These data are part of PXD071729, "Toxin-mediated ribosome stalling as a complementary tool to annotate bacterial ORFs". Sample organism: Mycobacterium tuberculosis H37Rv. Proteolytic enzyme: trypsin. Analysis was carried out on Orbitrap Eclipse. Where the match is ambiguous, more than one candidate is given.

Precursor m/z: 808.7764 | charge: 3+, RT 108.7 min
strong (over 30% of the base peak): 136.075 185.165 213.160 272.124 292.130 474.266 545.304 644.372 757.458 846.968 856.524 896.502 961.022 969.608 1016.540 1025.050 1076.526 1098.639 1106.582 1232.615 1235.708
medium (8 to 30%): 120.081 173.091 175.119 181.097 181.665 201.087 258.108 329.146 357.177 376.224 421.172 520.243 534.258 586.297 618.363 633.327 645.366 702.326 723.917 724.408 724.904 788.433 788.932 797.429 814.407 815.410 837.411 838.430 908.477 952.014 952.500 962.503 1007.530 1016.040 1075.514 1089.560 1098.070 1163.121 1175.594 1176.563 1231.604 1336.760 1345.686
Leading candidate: VLYQEVVEQTHELVIVAGIER (confidence 99%)
Modifications: none | Calculated monoisotopic mass: 2423.3060 Da | Mass error: +0.6 ppm | Share of listed intensity explained: 66% | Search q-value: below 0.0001 | Protein's organism: Mycobacterium tuberculosis | Neutral mass: 2423.307 Da | Stretches of unproven order: E8-Q9, H11-E12, G18-E20
Ion assignments: 136.075 = imm Y | 175.119 = y1 | 185.165 = a2 | 213.160 = b2 | 258.108 = QE internal | 292.130 = YQ internal | 357.177 = QEV internal | 376.224 = b3 | 421.172 = YQE internal | 474.266 = y4 | 520.243 = YQEV internal | 534.258 = LYQE internal | 545.304 = y5 | 618.363 = y11²⁺ | 633.327 = b5 | 644.372 = y6 | 757.458 = y7 | 788.433 = y14-H2O²⁺ | 788.932 = y14-H2O²⁺ 13C | 797.429 = y14²⁺ | 846.968 = y15²⁺ | 856.524 = y8 | 896.502 = y16²⁺ | 952.014 = y17-H2O²⁺ | 952.500 = y17-NH3²⁺ | 961.022 = y17²⁺ | 969.608 = y9 | 1016.040 = y18-H2O²⁺ | 1016.540 = y18-NH3²⁺ | 1025.050 = y18²⁺ | 1098.070 = y19-NH3²⁺ | 1106.582 = y19²⁺ | 1163.121 = y20²⁺ | 1235.708 = y11 | 1336.760 = y12
Another precursor seems to contribute: AEAIGVNFIDTYFR (2+, m/z 808.41): 201.087 = b2 | 272.124 = b3 | 586.297 = y4 | 814.407 = y6 | 1075.514 = y8 | 1231.604 = y10